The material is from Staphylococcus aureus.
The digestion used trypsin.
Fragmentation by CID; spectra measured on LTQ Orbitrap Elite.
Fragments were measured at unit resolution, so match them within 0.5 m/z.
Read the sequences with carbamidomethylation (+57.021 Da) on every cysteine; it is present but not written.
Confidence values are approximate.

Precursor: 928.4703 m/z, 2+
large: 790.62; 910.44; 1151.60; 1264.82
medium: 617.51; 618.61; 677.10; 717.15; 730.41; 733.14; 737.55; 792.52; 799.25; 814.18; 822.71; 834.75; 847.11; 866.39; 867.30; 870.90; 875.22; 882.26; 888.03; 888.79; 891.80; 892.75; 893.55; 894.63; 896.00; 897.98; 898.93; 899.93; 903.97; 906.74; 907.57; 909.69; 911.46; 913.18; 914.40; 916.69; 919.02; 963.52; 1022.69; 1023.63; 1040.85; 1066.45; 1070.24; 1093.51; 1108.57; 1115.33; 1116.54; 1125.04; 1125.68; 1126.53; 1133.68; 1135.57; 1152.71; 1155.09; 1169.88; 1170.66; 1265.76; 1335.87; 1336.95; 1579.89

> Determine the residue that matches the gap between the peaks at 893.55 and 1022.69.
Subtraction gives 129.14, which matches the residue mass of glutamate (E) (129.04).

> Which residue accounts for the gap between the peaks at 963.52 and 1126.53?
The two peaks differ by 163.01; this matches tyrosine (Y), residue mass 163.06.

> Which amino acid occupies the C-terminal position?
Residue: lysine (K).

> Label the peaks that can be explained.
y5 617.51 | y5 iso1 618.61 | y12^2 733.14 | y13^2 790.62 | y14^2 847.11 | y7 893.55 | y7 iso1 894.63 | b8 963.52 | y8 1022.69 | y8 iso1 1023.63 | b9-18 1108.57 | b9 1126.53 | y9-18 1133.68 | y9 1151.60 | y9 iso1 1152.71 | y10 1264.82 | y10 iso1 1265.76 | y11 1335.87 | y11 iso1 1336.95 | y13 1579.89

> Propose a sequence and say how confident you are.
YLDEALEEYINDLKK, very strong, 99%

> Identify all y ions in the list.
y5, y7, y8, y9, y10, y11, y12, y13 and y14.

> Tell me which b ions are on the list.
b8 and b9.

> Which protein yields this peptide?
Lipoteichoic acid synthase (ltaS, Q99VQ4), residues 447 to 461.